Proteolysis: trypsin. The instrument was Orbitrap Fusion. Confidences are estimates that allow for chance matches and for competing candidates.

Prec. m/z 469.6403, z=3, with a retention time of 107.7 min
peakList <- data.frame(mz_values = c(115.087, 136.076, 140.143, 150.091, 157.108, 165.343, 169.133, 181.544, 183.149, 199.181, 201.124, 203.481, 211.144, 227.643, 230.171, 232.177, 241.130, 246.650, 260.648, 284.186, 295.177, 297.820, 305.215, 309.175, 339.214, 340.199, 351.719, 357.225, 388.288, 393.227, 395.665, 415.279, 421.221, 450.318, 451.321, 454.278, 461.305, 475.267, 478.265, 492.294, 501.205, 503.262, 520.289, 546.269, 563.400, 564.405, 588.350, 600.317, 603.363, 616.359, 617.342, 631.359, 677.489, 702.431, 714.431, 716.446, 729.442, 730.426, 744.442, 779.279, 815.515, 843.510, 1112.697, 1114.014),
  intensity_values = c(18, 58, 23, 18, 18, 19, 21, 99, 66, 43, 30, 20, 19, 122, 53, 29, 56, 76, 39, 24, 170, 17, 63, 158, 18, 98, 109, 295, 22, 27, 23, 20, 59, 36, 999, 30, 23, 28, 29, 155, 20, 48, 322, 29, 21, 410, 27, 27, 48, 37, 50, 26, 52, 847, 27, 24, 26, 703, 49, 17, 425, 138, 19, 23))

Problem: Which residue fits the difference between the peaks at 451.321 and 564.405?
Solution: The residue mass of leucine or isoleucine (L/I) is 113.084, which matches the gap of 113.084.

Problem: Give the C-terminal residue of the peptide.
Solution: Lysine, K.

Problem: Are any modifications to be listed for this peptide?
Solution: Yes, this peptide carries a TMTpro tag on K9.

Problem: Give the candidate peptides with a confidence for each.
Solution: {"VTRYPLIIK(tmtpro)": "99%"}

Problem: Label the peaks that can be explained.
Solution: y1 = 451.321, y2 = 564.405, y3 = 677.489, b2 = 201.124, b3 = 357.225, b4 = 520.289, b4^2+ = 260.648, b5 = 617.342, b5^2+ = 309.175, b6 = 730.426, b7 = 843.510, b3-18 = 339.214, b3-17 = 340.199, b4-17 = 503.262, b5-17 = 600.317, a4 = 492.294, a6 = 702.431, a7 = 815.515, int PL-28 = 183.149, int PL = 211.144, int TRY = 421.221, imm. Y = 136.076, cleaved tag = 305.215